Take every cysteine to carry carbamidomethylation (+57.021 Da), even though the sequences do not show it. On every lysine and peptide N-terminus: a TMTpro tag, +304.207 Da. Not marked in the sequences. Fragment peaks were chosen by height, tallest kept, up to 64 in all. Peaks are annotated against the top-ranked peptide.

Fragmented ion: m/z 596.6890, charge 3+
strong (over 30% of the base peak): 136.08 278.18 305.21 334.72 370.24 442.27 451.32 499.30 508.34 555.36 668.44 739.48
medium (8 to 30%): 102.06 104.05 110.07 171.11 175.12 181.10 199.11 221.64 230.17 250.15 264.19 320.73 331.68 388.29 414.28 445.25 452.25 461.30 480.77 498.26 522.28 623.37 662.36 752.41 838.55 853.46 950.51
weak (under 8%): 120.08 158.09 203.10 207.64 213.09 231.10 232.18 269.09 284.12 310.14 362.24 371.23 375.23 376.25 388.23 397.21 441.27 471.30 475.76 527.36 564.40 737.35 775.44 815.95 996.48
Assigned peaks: 451.32 (y(1)); 508.34 (y(2)); 623.37 (y(3)); 752.41 (y(4)); 853.46 (y(5)); 950.51 (y(6)); 475.76 (y(6)(2+)); 442.27 (b(1)); 221.64 (b(1)(2+)); 555.36 (b(2)); 278.18 (b(2)(2+)); 668.44 (b(3)); 334.72 (b(3)(2+)); 739.48 (b(4)); 370.24 (b(4)(2+)); 838.55 (b(5)); 414.28 (a(1)); 527.36 (a(2)); 171.11 (int. AV); 181.10 (int. PT-18); 199.11 (int. PT); 203.10 (int. TE-28); 213.09 (int. TE-18); 231.10 (int. TE); 102.06 (E immonium); 110.07 (H immonium); 305.21 (whole tag)
Candidates: {"HLLAVPTEDGK": "99%"}
Elemental formula: C68[13C]14H136N16[15N]4O23 | Precursor mass error: +0.7 ppm | Intensity explained: 62% | Cleavages seen: 10 of 10

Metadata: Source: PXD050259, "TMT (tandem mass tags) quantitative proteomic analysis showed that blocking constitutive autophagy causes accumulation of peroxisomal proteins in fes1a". Organism: Arabidopsis thaliana. Conditions of this sample: material: seedlings; medium: MS solid medium. Digestion of the proteins employed trypsin. Precursors were fragmented using HCD; instrument: Q Exactive HF.